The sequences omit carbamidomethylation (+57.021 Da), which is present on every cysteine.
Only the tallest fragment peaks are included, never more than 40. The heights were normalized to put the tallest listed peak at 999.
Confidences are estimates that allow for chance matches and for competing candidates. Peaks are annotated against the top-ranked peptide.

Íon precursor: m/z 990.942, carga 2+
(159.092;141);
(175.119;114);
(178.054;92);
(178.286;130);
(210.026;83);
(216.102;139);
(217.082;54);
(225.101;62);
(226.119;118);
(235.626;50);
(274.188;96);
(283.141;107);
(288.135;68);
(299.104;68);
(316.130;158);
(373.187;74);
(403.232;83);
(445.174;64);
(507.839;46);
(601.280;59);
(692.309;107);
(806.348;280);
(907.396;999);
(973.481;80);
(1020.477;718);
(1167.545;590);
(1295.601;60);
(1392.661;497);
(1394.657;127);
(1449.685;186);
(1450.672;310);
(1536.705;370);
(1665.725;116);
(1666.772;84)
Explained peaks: 159.092: imm(W) | 175.119: y1 | 217.082: internal-ES | 226.119: internal-PQ | 274.188: y2 | 283.141: internal-GPQ | 288.135: a2 | 316.130: b2 | 373.187: internal-PQF | 403.232: y3 | 445.174: b3 | 692.309: y5 | 806.348: y6 | 907.396: y7 | 1020.477: y8 | 1167.545: y9 | 1295.601: y10 | 1392.661: y11 | 1449.685: y12 | 1536.705: y13
Proposed peptides:
1. WEESGPQFITNCEEVR | firm
Theoretical neutral mass: 1979.8683 Da; Backbone bonds with an ion: 13 of 15; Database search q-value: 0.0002; Protein match: Mitotic spindle assembly checkpoint protein MAD2A (Mad2l1, Q9Z1B5); Position in protein: 167-182; Organism: Mus musculus; Order taken from the database: W1-E2, C12-E13

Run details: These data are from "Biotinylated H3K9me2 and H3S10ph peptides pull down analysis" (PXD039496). This one is from Mus musculus. Conditions of this sample: strain: EGFP-SSC cell line; material: spermatogonial stem cell lysate; treatment: H3K9me2 peptide bait; time: 48 h differentiation co-culture; extract: biotin-streptavidin peptide pull-down, on-bead digest. Digestion: trypsin. Measured on Orbitrap Fusion Lumos. Where isotope peaks gave a fragment's charge, it was converted to its singly charged m/z.